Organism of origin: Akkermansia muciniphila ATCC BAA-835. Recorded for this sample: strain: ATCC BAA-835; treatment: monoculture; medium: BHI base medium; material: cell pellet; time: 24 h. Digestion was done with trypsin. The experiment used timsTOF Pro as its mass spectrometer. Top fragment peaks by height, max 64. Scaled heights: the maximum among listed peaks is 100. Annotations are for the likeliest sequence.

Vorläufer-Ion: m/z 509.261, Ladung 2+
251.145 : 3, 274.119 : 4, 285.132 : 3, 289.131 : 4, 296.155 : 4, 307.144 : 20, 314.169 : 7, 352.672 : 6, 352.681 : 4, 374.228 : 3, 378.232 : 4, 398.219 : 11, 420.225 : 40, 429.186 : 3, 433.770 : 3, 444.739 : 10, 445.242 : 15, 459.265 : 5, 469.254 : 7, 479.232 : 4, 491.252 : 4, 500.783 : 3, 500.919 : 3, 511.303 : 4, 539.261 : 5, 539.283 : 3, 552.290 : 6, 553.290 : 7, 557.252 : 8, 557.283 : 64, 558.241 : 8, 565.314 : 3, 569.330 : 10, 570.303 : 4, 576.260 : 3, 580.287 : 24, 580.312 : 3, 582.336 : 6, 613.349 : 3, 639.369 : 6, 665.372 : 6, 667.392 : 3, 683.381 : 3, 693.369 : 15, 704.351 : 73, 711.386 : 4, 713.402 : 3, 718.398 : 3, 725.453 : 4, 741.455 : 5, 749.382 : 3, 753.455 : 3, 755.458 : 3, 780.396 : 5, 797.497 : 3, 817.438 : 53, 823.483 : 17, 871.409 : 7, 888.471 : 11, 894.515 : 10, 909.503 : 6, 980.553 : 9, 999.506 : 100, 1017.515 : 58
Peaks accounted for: y2 +C[+57.0215]K 307.144 | y3 +L 420.225 | y4 +H 557.283 | y5 +F 704.351 | y5(2+) 352.681 | y6 +L 817.438 | y7 +A 888.471 | y7(2+) 444.739 | b3 +EAL 314.169 | b6 +FHL 711.386 | b7 +C[+57.0215] 871.409 | y2-H2O 289.131 | b5-H2O 580.287 | b6-H2O 693.369 | a6 683.381 | precursor 1017.515 | internal LC[+57.0215] 274.119 | internal FH 285.132 | internal LFH 398.219 | internal ALFH 469.254 | internal LFHL 511.303
Interpretation: EALFHLC[+57.0215]K
Estimated probability: 99%
Close rivals: n/a
Share of listed intensity explained: 58%; Bonds covered: 7 of 7; From protein: oxoglutarate dehydrogenase (succinyl-transferring) (Amuc_1693, B2UM67)